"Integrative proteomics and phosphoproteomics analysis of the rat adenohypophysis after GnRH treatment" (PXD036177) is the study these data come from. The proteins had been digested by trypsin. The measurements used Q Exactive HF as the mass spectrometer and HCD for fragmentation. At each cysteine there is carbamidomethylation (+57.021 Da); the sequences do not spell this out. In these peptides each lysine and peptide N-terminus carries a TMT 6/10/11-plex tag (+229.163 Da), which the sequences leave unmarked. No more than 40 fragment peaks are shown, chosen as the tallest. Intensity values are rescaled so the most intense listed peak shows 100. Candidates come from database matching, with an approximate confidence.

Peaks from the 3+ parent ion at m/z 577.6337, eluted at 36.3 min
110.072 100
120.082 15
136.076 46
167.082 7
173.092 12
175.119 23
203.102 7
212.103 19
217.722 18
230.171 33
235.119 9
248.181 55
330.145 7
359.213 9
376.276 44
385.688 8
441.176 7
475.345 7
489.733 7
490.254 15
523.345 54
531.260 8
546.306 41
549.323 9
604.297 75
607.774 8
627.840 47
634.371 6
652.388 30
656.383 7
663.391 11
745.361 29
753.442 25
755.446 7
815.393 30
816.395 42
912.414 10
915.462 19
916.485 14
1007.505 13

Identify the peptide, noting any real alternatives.
EMNPNYTEFK (99%)

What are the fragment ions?
376.276: y1
523.345: y2
652.388: y3
753.442: y4
359.213: b1
490.254: b2
604.297: b3
815.393: b5
634.371: y3-H2O
120.082: Imm-F
136.076: Imm-Y
230.171: whole tag

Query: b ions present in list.
b1, b2, b3 and b5.

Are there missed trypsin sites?
Zero missed sites.